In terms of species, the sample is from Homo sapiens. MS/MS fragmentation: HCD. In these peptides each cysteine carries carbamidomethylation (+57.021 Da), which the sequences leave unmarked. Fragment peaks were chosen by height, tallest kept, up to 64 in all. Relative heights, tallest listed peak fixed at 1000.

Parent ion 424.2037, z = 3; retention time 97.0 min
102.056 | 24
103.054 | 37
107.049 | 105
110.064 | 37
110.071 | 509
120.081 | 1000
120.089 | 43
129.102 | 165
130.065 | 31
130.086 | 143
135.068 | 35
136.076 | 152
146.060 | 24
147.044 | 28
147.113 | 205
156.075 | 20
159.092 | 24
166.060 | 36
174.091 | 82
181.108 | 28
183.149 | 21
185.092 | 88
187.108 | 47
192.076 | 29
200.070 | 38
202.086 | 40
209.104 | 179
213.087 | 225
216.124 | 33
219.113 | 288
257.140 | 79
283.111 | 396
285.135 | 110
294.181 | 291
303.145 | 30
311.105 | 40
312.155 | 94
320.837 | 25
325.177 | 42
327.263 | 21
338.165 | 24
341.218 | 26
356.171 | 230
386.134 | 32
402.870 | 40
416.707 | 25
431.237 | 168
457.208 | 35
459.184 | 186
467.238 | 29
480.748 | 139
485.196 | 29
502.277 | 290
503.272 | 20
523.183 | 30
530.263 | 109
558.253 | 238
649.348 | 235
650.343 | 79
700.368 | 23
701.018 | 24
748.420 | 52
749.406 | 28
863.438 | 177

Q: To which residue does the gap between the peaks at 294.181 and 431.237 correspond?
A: Taking the difference yields 137.056, in agreement with histidine (H), residue mass 137.059.

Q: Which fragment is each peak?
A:
110.071	immonium H
120.081	immonium F
129.102	y1-H2O
130.086	y1-NH3
136.076	immonium Y
147.113	y1
181.108	internal AH-CO
185.092	internal PD-CO
209.104	internal AH
213.087	internal PD
216.124	y3^2
219.113	internal FA
257.140	internal HF-CO
283.111	a2
285.135	internal HF
294.181	y2
311.105	b2
312.155	internal PDV
320.837	y8^3
325.177	y5^2
356.171	internal FAH
402.870	parent-CH4SO^3
431.237	y3
459.184	b4-CH4SO
480.748	y8^2
502.277	y4
523.183	b4
530.263	internal PDVFA
558.253	b5-CH4SO
649.348	y5
748.420	y6
863.438	y7

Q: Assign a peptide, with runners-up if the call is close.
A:
  M[+15.9949]YPDVFAHFK | 0.99